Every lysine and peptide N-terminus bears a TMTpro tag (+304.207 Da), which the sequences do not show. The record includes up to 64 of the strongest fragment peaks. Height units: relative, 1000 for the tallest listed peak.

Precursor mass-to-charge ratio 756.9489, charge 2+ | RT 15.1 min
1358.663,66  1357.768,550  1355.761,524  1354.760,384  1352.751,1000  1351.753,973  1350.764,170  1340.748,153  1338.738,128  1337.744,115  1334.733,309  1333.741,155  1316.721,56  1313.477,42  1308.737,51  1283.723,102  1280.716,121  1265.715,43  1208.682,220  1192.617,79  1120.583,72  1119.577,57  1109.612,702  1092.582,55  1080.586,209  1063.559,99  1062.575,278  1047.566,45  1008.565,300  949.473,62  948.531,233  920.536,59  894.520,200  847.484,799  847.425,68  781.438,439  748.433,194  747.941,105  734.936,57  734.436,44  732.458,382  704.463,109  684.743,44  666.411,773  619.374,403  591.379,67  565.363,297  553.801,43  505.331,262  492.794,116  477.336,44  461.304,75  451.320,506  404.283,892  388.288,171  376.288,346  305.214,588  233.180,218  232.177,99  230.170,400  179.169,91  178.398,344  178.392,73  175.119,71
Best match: VTNLDTNK
Confidence: almost certain
Modifications: only the fixed ones
Formula: C53[13C]14H115N13[15N]4O21
Theoretical neutral mass: 1511.8805 Da
Intensity explained: 51%
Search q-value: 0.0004
Source protein: Hsp90 co-chaperone HCH1 (HCH1, P53834)
Taxon: Saccharomyces cerevisiae
Precursor neutral mass: 1511.883 Da
Order not shown by the fragments: none
What each peak is: y1 at 451.320 | y2 at 565.363 | y3 at 666.411 | y4 at 781.438 | y5 at 894.520 | y6 at 1008.565 | y7 at 1109.612 | b1 at 404.283 | b2 at 505.331 | b3 at 619.374 | b4 at 732.458 | b5 at 847.484 | b6 at 948.531 | b7 at 1062.575 | y7-NH3 at 1092.582 | a1 at 376.288 | a2 at 477.336 | a3 at 591.379 | a4 at 704.463 | a6 at 920.536 | prec-H2O^2 at 747.941 | prec-NH3^2 at 748.433 | whole tag at 305.214

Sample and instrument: Derived from Saccharomyces cerevisiae. Sample details: strain: W303; material: cells; genotype: wild type; medium: YEPD (yeast extract, peptone, glucose); method: TMT isobaric labelling. Proteins were cut into peptides with trypsin. Acquired with HCD fragmentation.